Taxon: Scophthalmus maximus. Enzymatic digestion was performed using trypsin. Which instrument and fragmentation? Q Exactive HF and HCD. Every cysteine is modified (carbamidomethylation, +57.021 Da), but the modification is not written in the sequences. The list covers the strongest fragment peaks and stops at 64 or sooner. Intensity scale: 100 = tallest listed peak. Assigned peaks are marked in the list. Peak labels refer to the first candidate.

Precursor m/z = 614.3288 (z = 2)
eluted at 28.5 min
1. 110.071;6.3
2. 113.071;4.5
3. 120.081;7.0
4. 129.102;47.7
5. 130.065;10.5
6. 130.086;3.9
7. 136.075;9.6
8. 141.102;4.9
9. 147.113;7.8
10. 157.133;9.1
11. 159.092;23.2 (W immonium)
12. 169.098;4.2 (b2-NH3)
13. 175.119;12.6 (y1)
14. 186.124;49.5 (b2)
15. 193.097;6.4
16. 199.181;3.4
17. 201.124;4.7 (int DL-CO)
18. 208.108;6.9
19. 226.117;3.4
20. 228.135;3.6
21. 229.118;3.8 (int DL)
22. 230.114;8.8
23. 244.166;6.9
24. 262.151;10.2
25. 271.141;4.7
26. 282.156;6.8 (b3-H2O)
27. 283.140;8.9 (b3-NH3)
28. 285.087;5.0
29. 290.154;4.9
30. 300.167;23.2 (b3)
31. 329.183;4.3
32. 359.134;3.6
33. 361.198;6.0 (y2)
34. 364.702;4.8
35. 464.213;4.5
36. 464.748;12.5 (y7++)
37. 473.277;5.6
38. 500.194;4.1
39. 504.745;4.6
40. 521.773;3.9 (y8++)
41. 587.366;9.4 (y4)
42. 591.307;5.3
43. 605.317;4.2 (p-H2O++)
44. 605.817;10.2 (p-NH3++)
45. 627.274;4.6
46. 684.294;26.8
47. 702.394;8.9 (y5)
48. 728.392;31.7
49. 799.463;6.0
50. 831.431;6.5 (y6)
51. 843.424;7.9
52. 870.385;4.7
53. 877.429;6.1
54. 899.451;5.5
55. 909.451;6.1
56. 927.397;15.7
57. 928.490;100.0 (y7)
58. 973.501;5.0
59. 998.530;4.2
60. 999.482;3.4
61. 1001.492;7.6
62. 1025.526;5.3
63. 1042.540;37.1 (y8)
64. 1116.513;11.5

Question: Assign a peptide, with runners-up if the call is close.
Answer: GKNPEDLIWR
Confidence: firm, 99%

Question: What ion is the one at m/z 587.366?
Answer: At m/z 587.366 the ion is y4, which denotes the last 4 residues (LIWR), charge 1+.

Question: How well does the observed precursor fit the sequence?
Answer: A theoretical m/z of 614.3277 puts the error at +1.9 ppm.

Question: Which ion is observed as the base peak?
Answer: It is y7 at m/z 928.490: the last 7 residues (PEDLIWR), charge 1+.